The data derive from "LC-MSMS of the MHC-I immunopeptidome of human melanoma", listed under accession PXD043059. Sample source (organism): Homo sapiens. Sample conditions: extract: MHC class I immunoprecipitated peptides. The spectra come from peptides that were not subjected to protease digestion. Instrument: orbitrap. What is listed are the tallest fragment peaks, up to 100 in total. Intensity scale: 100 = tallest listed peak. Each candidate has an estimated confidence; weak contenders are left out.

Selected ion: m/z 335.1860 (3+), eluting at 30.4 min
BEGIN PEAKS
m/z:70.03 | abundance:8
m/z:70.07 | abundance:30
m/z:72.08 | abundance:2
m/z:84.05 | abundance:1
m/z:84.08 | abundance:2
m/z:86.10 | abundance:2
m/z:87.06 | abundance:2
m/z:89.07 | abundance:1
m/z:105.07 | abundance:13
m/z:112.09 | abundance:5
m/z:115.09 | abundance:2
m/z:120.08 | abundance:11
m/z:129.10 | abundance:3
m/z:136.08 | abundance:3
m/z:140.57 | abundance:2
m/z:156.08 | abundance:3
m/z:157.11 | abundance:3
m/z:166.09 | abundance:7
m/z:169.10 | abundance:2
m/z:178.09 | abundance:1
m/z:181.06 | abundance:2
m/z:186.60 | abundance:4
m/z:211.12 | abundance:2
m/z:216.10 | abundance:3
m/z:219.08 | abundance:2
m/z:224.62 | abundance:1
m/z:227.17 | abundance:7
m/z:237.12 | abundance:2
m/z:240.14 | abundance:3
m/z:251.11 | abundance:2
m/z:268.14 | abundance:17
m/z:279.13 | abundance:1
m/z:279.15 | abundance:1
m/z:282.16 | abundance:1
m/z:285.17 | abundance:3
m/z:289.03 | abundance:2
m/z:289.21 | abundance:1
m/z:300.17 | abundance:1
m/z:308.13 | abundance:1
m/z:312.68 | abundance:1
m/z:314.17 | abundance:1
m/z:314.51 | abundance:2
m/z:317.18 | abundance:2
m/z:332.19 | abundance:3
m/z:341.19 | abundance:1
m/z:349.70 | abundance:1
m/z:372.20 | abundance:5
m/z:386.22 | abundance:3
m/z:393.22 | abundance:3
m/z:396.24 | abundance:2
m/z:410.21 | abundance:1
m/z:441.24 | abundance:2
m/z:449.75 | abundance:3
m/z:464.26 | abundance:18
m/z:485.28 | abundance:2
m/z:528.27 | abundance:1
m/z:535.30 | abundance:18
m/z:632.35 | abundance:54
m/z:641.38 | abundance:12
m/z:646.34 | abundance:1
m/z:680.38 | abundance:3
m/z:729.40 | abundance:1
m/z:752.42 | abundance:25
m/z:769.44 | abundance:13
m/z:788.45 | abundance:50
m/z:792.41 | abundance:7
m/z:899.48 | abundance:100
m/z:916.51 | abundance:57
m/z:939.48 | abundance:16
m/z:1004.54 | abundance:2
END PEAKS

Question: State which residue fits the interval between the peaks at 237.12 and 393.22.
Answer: Peak-to-peak difference 156.10; matches arginine (R), residue mass 156.10.

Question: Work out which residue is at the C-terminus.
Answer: F, phenylalanine.

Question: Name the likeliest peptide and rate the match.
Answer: SQRPAARAF, 0.99

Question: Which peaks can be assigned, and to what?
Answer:
mz,ion
166.09,y1
237.12,y2
393.22,y3
464.26,y4
535.30,y5
632.35,y6
788.45,y7
916.51,y8
216.10,b2
372.20,b3
186.60,b3 2+
386.22,y7-NH3 2+
899.48,y8-NH3
178.09,b3-NH3 2+
285.17,int(QR)
396.24,int(RPAA)
70.07,Imm-P
84.05,Imm-Q-NH3
112.09,Imm-R-NH3
120.08,Imm-F

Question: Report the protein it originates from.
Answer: Protein HGH1 homolog (HGH1, Q9BTY7), residues 184 to 192.

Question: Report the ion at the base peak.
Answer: The ion y8-NH3 gives the peak at m/z 899.48; it corresponds to the last 8 residues (QRPAARAF), charge 1+ after loss of ammonia.

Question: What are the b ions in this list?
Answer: b2 and b3.